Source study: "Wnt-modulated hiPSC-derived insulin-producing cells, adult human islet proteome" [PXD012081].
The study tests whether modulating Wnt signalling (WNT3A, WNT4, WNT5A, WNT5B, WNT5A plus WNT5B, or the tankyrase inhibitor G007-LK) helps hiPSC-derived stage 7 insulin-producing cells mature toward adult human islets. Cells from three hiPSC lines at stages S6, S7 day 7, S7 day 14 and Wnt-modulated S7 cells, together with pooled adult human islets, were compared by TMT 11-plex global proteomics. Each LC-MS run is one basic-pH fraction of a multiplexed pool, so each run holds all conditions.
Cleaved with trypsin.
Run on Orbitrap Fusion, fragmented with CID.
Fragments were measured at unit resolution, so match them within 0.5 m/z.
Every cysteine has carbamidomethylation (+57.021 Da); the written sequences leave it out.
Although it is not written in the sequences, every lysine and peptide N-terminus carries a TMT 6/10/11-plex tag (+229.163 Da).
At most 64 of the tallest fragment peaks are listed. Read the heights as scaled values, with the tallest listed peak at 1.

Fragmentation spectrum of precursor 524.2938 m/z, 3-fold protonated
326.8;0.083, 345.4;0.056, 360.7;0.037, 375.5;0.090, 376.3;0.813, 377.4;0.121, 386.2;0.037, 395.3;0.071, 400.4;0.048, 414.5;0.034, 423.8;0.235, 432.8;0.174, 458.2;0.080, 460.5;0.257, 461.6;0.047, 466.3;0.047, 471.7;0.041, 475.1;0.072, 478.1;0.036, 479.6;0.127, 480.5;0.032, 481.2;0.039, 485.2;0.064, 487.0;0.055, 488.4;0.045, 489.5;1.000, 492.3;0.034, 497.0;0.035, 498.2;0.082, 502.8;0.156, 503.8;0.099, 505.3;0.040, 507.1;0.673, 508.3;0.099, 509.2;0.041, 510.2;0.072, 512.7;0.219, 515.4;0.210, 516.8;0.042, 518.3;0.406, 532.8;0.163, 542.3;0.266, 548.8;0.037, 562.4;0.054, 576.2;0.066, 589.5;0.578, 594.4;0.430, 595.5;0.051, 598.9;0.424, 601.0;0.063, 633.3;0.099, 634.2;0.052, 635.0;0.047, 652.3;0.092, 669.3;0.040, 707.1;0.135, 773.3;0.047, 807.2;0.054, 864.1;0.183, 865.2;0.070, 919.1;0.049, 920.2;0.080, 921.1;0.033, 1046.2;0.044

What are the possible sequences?
GQFASSGLSMK
Confidence in the match: confident, 99%

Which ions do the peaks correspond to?
376.3 (y1), 507.1 (y2), 594.4 (y3), 707.1 (y4), 505.3 (y8++), 633.3 (b4), 360.7 (b5++), 807.2 (b6), 864.1 (b7), 432.8 (b7++), 489.5 (b8++), 532.8 (b9++), 576.2 (y3-H2O), 423.8 (b7-H2O++), 589.5 (b10-H2O++), 518.3 (precursor-H2O+++), 377.4 (y1 M+1), 595.5 (y3 M+1), 634.2 (b4 M+1), 865.2 (b7 M+1)

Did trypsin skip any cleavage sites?
Zero.

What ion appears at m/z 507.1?
m/z 507.1 is y2: the last 2 residues (MK), charge 1+.

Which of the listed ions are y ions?
y1, y2, y3, y4 and y8.

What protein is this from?
Conserved oligomeric Golgi complex subunit 1 (COG1, Q8WTW3), residues 496 to 506.